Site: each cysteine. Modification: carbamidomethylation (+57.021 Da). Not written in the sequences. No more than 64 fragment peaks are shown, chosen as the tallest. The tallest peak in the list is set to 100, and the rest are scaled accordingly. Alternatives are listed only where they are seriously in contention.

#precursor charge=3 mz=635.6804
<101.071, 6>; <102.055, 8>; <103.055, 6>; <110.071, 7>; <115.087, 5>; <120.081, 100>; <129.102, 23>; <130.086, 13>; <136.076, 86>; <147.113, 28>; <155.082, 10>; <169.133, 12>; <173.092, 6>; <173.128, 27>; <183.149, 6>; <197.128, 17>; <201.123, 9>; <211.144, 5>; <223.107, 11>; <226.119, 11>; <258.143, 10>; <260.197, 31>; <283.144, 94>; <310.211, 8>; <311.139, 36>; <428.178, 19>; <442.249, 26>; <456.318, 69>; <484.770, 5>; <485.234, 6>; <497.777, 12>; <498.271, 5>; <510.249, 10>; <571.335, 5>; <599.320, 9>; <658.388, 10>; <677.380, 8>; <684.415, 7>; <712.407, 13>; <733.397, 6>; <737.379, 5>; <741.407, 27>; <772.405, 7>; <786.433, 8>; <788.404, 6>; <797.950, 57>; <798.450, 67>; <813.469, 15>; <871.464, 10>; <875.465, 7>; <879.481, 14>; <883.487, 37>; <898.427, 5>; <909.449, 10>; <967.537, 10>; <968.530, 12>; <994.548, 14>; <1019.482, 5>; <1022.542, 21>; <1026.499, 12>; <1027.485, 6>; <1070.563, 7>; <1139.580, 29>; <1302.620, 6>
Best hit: FYLQNRSLPQSDPVLK
Reliability: secure
Molecular formula: C87H137N23O25
Monoisotopic mass: 1904.0156 Da
Mass error: +2.0 ppm
Bond coverage: 10 of 15
Neutral mass: 1904.019 Da
Order not fixed by the main ion series: N5-S7, Q10-D12, P13-V14
What each peak is: 147.113 [y1] | 260.197 [y2] | 456.318 [y4] | 786.433 [y7] | 883.487 [y8] | 442.249 [y8^2+] | 677.380 [y12^2+] | 741.407 [y13^2+] | 797.950 [y14^2+] | 879.481 [y15^2+] | 311.139 [b2] | 909.449 [b7] | 1022.542 [b8] | 129.102 [y1-H2O] | 130.086 [y1-NH3] | 283.144 [a2] | 994.548 [a8] | 169.133 [int(PV-CO)] | 173.128 [int(SL-CO)] | 183.149 [int(LP-CO)] | 197.128 [int(PV)] | 201.123 [int(SL)] | 211.144 [int(LP)] | 226.119 [int(PQ)] | 310.211 [int(PVL)] | 428.178 [int(PQSD)] | 101.071 [immonium Q] | 120.081 [immonium F] | 136.076 [immonium Y] | 798.450 [y14^2+ isotope]

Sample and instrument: Material from Homo sapiens was analysed. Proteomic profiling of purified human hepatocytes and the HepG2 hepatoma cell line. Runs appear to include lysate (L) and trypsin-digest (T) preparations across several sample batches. The sample: method: Q Exactive, LC-MS/MS. The digestion used trypsin. The spectra were recorded with HCD fragmentation.